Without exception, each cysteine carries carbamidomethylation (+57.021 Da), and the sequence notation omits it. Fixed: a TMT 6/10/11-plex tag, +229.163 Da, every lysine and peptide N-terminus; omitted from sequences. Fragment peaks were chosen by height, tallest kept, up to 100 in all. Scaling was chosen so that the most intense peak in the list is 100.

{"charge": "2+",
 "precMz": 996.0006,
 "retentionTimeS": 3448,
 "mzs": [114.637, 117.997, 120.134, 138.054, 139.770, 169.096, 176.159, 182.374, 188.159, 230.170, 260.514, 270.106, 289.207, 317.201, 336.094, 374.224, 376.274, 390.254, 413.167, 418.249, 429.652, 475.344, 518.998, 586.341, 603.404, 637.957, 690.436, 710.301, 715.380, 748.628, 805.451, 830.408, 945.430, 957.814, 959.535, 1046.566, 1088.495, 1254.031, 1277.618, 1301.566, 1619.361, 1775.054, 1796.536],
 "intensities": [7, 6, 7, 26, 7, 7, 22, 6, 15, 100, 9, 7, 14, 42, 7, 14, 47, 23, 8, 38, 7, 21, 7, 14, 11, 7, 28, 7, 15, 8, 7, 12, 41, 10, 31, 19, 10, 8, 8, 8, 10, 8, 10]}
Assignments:
169.096	int. PA
230.170	intact tag
270.106	int. PGD
289.207	a(1)
317.201	b(1)
376.274	y(1)
390.254	a(2)
413.167	int. PAED
418.249	b(2)
475.344	y(2)
586.341	b(4)
603.404	y(3)
690.436	y(4)
715.380	b(5)
805.451	y(5)
830.408	b(6)
945.430	b(7)
959.535	y(7)
1046.566	y(8)
1301.566	b(11)
Best hit: STPAEDDSPGDSQVK [0.99]
PTMs: only the fixed ones | Formula: C77[13C]8H137N19[15N]2O33 | Matched intensity: 68% | Bond coverage: 12 of 14 | Source protein: Isoform 4 of LIM domain and actin-binding protein 1 (LIMA1, Q9UHB6-4) | Location: 336-350 | Species: Homo sapiens | Precursor neutral mass: 1989.987 Da

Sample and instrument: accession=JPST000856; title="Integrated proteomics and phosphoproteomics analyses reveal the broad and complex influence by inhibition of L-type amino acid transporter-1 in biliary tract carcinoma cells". The sample comes from Homo sapiens. For digestion, trypsin was used. For these measurements the instrument was Q Exactive.